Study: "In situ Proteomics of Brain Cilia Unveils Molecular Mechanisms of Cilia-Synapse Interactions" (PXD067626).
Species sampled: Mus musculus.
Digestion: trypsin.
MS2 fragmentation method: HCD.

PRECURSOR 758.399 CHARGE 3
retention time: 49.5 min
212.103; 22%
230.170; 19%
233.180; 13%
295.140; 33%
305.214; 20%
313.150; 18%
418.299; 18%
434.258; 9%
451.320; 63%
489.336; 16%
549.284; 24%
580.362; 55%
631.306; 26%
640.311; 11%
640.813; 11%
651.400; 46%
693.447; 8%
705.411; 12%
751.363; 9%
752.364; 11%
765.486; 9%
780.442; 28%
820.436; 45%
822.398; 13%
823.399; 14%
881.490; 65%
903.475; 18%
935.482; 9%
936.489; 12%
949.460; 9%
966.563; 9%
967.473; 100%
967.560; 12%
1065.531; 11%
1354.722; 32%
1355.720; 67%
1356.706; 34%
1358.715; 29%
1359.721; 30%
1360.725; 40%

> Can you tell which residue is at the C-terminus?
Lysine [K].

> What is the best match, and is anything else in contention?
[+304.2071]-IASEDM[+15.9949]PNTLTEAEK[+304.2071] 0.99

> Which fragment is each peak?
| m/z | ion |
|---|---|
| 212.103 | internal-PN |
| 295.140 | internal-PNT-H2O |
| 305.214 | cleaved tag |
| 313.150 | internal-PNT |
| 418.299 | b1 |
| 451.320 | y1 |
| 489.336 | b2 |
| 580.362 | y2 |
| 651.400 | y3 |
| 705.411 | b4 |
| 780.442 | y4 |
| 820.436 | b5 |
| 881.490 | y5 |
| 903.475 | b6-CH4SO |
| 949.460 | b6-H2O |
| 967.473 | b6 |